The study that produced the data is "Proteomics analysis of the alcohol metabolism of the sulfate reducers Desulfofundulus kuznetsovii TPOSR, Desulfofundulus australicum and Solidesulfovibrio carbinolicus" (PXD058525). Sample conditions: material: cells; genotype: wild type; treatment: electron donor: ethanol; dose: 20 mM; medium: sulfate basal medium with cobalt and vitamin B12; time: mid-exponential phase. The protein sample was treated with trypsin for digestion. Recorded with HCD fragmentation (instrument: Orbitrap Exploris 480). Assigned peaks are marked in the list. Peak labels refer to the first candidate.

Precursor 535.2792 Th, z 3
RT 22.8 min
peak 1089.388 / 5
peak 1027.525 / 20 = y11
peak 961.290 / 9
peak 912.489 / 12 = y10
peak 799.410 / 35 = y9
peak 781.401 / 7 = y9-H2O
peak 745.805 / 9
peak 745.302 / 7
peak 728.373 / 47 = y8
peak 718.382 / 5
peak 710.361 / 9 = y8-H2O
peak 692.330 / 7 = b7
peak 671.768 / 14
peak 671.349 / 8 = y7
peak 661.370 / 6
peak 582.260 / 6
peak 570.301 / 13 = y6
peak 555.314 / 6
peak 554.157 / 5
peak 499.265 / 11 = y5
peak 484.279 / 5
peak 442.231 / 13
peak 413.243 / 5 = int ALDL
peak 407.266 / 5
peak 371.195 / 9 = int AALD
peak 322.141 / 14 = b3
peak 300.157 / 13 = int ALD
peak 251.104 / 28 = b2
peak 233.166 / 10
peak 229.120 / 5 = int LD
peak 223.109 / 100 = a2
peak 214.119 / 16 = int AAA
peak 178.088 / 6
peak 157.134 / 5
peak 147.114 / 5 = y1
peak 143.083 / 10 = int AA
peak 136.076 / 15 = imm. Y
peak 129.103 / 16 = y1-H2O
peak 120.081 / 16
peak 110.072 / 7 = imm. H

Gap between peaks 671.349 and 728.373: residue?
The interval measures 57.024 and matches glycine (G), residue mass 57.021.

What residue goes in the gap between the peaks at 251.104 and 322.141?
With a residue mass of 71.037, alanine (A) matches the gap of 71.037.

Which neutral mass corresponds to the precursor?
Using (m/z − 1.00728) × 3, the mass is 1602.816 Da.

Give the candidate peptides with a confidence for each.
SYAAALDLAGTASGHAK, almost certain, 99%

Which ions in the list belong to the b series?
b2, b3 and b7.